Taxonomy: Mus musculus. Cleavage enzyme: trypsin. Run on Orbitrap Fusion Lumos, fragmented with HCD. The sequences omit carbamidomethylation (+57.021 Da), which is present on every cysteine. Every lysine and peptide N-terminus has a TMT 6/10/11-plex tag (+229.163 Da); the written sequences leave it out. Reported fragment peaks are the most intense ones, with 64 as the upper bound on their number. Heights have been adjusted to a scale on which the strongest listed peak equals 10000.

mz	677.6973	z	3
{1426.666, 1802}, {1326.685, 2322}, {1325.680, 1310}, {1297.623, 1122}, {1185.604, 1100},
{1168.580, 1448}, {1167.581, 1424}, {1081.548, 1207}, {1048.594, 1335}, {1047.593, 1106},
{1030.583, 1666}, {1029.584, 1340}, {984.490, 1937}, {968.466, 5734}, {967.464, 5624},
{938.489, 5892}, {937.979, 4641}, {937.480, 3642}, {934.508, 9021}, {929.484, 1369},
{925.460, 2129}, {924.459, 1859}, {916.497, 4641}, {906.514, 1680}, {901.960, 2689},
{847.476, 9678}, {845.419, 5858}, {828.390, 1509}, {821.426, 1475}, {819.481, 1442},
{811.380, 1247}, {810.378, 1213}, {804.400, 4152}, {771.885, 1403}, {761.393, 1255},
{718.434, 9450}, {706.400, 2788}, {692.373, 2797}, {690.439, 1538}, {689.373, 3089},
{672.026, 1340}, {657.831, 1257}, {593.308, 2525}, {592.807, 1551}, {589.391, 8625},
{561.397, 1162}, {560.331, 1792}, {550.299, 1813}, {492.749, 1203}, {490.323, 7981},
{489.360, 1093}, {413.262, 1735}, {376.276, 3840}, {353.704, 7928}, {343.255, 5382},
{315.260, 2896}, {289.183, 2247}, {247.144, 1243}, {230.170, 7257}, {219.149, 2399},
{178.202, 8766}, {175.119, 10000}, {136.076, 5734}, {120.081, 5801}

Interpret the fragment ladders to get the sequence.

The precursor's neutral mass is 2030.070 Da, given m/z 677.6973 and charge 3+.

Reading the y ions from the C-terminus, with water plus a proton (19.018) as the start:
y1 175.119: +156.101 = R
y? 706.400: +531.281 = residues not identified by this step
y? 821.426: +115.026 = D
y? 984.490: +163.064 = Y
From: last y ion; to: whole peptide (MH+); difference: 1046.59 = residues not identified by this step

The b series goes from the N-terminus, and its starting value is a proton (1.007):
b1 343.255: +342.248 = L/I with the terminal +229.16
b2 490.323: +147.068 = F
b3 589.391: +99.068 = V
b4 718.434: +129.043 = E
b5 847.476: +129.042 = E
b6 934.508: +87.032 = S
b7 1047.593: +113.085 = L/I
b9 1325.680: +278.087 = a gap consistent with D + Y, or M + M(+15.99)

Sequence with mass gaps: LFVEESLYD{531.281}R. Leu and Ile weigh the same, so both are written L.

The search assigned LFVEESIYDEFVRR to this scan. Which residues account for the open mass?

- EFVR: calculated 531.281, observed 531.281
The whole peptide comes to 2030.068 Da, against 2030.070 measured.

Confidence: confident
What each peak is: imm. F 120.08, imm. Y 136.08, y1 175.12, int. FV-CO 219.15, cleaved tag 230.17, int. FV 247.14, y4^2 289.18, a1 315.26, b1 343.26, y5^2 353.70, y3-NH3 413.26, b2 490.32, y7^2 492.75, y4-NH3 560.33, a3 561.40, b3 589.39, y9^2 592.81, parent-NH3^3 672.03, y5-NH3 689.37, a4 690.44, y5 706.40, b4 718.43, y6-NH3 804.40, a5 819.48, y6 821.43, b5 847.48, a6 906.51, b6-H2O 916.50, b6 934.51, y7-NH3 967.46, y7-NH3 isotope 968.47, y7 984.49, b7-H2O 1029.58, b7-H2O isotope 1030.58, b7 1047.59, b7 isotope 1048.59, y9-NH3 1167.58, y9-NH3 isotope 1168.58, b9 1325.68